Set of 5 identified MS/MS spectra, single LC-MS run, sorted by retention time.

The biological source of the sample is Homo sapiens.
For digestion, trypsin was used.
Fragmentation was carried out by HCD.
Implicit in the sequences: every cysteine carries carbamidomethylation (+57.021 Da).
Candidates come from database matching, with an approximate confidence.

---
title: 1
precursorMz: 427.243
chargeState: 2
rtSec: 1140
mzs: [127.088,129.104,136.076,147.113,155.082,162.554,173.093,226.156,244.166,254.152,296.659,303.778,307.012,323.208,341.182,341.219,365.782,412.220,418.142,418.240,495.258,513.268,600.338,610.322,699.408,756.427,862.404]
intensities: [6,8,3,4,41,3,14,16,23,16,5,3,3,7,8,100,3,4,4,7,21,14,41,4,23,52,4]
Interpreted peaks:
127.09	a2
129.10	y1-H2O
147.11	y1
155.08	b2
173.09	int(AT)
226.16	a3
244.17	y2
254.15	b3
323.21	y3-H2O
341.18	b4
341.22	y3
412.22	b5
418.24	prec-H2O^2+
495.26	b6-H2O
513.27	b6
600.34	y6
610.32	b7
699.41	y7
756.43	y8
Putative IDs: {"PGVSATPPK": "high"}
Explained intensity: 93%

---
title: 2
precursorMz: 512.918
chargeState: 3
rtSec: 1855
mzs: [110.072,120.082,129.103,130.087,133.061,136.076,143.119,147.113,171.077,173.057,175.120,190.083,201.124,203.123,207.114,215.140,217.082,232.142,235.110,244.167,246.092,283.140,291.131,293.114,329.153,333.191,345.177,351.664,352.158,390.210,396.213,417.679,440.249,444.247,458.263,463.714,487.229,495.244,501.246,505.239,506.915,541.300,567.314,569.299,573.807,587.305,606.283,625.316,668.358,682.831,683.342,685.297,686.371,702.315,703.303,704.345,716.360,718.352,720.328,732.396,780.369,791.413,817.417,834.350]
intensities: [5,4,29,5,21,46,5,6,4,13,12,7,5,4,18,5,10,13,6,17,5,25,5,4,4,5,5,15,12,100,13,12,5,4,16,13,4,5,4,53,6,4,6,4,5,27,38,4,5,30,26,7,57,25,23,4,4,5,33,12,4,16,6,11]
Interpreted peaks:
173.06	int(DG)
175.12	y1
217.08	b2
232.14	y2
246.09	int(MN)
333.19	y3
345.18	b3
351.66	y7-H2O^2+
352.16	y7-NH3^2+
390.21	y4
417.68	y8-NH3^2+
440.25	b4-H2O
458.26	b4
487.23	y5-H2O
505.24	y5
506.92	prec-H2O^3+
569.30	b5-H2O
587.31	b5
606.28	y6
668.36	b6-H2O
686.37	b6
702.32	y7-H2O
703.30	y7-NH3
718.35	y13^2+
720.33	y7
817.42	b7
834.35	y8-NH3
Putative IDs: {"TDKIEVMNTDGTGR": "high"}
Explained intensity: 57%

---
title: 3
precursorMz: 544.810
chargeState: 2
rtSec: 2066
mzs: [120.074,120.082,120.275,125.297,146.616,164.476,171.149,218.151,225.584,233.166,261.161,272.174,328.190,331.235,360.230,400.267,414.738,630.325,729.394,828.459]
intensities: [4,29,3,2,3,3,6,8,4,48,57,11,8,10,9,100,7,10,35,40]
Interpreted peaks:
120.08	immonium F
233.17	a2
261.16	b2
360.23	b3
400.27	y3
414.74	y7^2+
630.33	y5
729.39	y6
828.46	y7
Putative IDs: {"FLVVDDPRK": "high"}
Explained intensity: 84%

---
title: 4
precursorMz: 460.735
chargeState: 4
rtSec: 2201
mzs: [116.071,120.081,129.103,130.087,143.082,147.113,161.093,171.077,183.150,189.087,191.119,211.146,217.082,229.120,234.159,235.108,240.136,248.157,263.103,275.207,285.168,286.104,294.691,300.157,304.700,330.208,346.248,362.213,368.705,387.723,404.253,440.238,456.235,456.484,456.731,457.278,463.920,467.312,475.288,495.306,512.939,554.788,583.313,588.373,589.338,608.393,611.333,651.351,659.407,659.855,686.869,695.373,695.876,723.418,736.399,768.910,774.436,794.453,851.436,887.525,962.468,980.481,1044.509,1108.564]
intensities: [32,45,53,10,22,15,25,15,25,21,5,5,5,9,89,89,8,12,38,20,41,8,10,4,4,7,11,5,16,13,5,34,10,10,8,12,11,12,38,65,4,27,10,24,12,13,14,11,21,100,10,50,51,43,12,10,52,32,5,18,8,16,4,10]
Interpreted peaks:
120.08	immonium F
129.10	y1-H2O
130.09	y1-NH3
147.11	y1
161.09	a2
171.08	b2-H2O
189.09	b2
275.21	y2
286.10	b3-H2O
368.71	y6^2+
404.25	y3
440.24	y11^3+
456.24	prec-H2O^4+
456.48	prec-NH3^4+
456.73	prec-NH3^4+ isotope
463.92	y12^3+
512.94	y13^3+
554.79	y9^2+
583.31	int(PIKED)
589.34	y5
611.33	y10^2+
651.35	y11-NH3^2+
659.86	y11^2+
686.87	y12-NH3^2+
695.37	y12^2+
695.88	y12^2+ isotope
736.40	y6
768.91	y13^2+
851.44	y7
962.47	y8-H2O
980.48	y8
1108.56	y9
Putative IDs: {"STDFAPIKEDFGQEKK": "high"}
Explained intensity: 46%
Likely co-fragmented peptide: RQPILDAIEAKK [z=3] - b2 285.17, y3 346.25, y4 475.29, b4 495.31, y5 588.37, b5 608.39, y6 659.41, b6 723.42, y7 774.44, b7 794.45, y8 887.53

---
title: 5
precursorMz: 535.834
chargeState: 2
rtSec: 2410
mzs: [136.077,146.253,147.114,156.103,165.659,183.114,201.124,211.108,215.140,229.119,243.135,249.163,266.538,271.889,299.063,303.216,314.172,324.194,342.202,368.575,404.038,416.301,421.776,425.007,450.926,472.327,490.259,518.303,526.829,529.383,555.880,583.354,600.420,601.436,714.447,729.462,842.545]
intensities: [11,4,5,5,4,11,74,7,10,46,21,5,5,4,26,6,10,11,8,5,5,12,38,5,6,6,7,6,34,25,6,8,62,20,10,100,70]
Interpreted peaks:
147.11	y1
201.12	a2
211.11	b2-H2O
215.14	int(IE-CO)
229.12	b2
243.14	int(IE)
303.22	y2
314.17	int(IEA)
324.19	b3-H2O
342.20	b3
416.30	y3
421.78	y7^2+
526.83	prec-H2O^2+
529.38	y4
600.42	y5
729.46	y6
842.55	y7
Putative IDs: {"EVIEALLRK": "high"}
Explained intensity: 77%